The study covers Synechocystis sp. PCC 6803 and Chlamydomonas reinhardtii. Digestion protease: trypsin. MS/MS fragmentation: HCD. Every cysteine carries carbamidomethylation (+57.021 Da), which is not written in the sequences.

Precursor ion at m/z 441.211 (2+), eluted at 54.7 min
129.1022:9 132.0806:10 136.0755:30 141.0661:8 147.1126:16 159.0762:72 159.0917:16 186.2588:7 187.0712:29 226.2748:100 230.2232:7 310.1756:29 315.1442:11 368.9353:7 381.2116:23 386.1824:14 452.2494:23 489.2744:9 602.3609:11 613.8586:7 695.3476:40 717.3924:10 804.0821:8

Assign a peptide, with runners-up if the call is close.
DAGWAAYK
P(correct): 99%

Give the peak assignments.
y1 147.1126; y2 310.1756; y3 381.2116; y4 452.2494; y6 695.3476; b2 187.0712; y1-18 129.1022; a2 159.0762; AGW internal 315.1442; AGWA internal 386.1824; Imm-Y 136.0755; Imm-W 159.0917

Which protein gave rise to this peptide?
Uridine 5'-monophosphate synthase (CHLRE_01g048950v5, A0A2K3E7W9, Chlamydomonas reinhardtii), residues 504 to 511.